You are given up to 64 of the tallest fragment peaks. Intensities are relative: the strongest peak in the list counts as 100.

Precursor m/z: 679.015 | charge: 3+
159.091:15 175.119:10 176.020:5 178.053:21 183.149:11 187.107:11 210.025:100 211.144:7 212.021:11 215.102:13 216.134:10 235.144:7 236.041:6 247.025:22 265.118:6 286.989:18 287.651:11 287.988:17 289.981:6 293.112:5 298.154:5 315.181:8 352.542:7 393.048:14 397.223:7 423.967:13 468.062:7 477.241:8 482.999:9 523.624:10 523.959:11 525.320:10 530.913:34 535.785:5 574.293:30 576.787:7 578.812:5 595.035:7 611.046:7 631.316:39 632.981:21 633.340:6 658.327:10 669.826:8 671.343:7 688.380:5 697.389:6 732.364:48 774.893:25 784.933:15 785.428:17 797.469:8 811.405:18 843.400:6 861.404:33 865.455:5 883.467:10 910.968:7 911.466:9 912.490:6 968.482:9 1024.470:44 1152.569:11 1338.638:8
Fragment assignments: 159.091 (immonium W) | 175.119 (y1) | 183.149 (int(PI-CO)) | 187.107 (a2) | 211.144 (int(PI)) | 215.102 (b2) | 216.134 (int(SK)) | 265.118 (int(YE-CO)) | 287.651 (y6++) | 293.112 (int(YE)) | 315.181 (int(WK)) | 397.223 (int(PIW)) | 477.241 (y5) | 525.320 (int(KPIW)) | 574.293 (y6) | 576.787 (y11++) | 578.812 (b10-H2O++) | 631.316 (y7) | 669.826 (y12++) | 688.380 (int(PIWKY)) | 697.389 (b7) | 732.364 (y8) | 774.893 (y14++) | 843.400 (y9-H2O) | 861.404 (y9) | 865.455 (b8-H2O) | 883.467 (b8) | 910.968 (y17++) | 911.466 (y17++ 13C) | 968.482 (y18++) | 1024.470 (y10) | 1152.569 (y11) | 1338.638 (y12)
Peptide call: VDGSKPIWKYETGPGGTSR (firm, 99%)
Chemical formula: C90H139N25O29
Calculated monoisotopic mass: 2034.0171 Da
Matched intensity: 50%
Cleavages seen: 12 of 18
Taxon: Mus musculus

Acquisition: Organism of origin: Mus musculus. The study seeks factors that silence germline genes in mouse embryonic stem cells, using a genome-wide CRISPR knockout screen with a Dazl-GFP reporter. For proteomics, endogenous USP7 was immunoprecipitated from wild-type and Usp7-knockout embryonic stem cells in three independent experiments. The knockout cells serve as the negative control for identifying USP7 interactors. Lysis in Tris/NaCl/Triton buffer with sonication; anti-USP7 immunoprecipitation on Protein A/G magnetic beads; SDS elution; trypsin digestion; nanoLC-MS/MS on EASY-nLC 1000 coupled to a Q Exactive Plus. The sample: material: embryonic stem cells; genotype: Usp7 knockout; treatment: anti-USP7 immunoprecipitation; extract: USP7 immunoprecipitate. Digestion was done with trypsin. Acquired on Q Exactive Plus.